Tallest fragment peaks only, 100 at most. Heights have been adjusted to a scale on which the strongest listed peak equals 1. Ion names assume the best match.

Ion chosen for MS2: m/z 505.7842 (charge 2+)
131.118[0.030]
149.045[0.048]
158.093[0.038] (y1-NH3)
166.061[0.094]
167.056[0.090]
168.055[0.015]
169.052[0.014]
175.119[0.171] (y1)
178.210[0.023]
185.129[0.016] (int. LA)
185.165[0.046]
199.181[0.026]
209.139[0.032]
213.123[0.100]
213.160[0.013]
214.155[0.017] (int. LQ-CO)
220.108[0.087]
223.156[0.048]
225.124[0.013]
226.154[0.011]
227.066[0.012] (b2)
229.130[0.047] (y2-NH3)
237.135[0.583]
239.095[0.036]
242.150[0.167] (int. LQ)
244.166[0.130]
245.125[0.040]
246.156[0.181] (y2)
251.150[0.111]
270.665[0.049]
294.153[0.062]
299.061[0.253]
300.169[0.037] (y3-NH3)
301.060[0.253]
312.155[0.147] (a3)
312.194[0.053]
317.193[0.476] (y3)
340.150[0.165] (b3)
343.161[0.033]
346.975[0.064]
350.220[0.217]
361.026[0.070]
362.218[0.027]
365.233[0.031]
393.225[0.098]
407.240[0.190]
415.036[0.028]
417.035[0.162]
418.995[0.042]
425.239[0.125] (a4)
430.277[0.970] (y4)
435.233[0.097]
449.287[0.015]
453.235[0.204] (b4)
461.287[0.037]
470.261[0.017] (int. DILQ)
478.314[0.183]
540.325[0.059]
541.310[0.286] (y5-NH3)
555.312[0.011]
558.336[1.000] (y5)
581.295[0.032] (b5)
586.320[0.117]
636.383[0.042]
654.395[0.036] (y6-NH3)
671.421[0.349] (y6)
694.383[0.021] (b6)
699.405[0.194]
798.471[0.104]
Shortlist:
* [Gln->pyro-Glu]-QDILQLAAR: confident, 99%
PTMs: cyclisation to pyroglutamate on the N-terminus
Calculated mass: 1009.5556 Da
Error: -1.8 ppm
Share of listed intensity explained: 53%
Bonds covered: 7 of 8
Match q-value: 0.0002
Source protein: Protein PRRC1-like isoform X1 (LOC113504899, A0A7E5WR34)
Species: Trichoplusia ni
Precursor neutral mass: 1009.554 Da

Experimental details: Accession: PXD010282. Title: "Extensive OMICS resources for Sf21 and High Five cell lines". The study covers Spodoptera frugiperda and Trichoplusia ni. The sample: strain: High Five; material: cells; extract: tryptic peptides, high pH reversed-phase prefractionated; method: MaxQuant Andromeda peak list, HCD FTMS. Enzymatic digestion was performed using trypsin. Where isotope peaks gave a fragment's charge, it was converted to its singly charged m/z.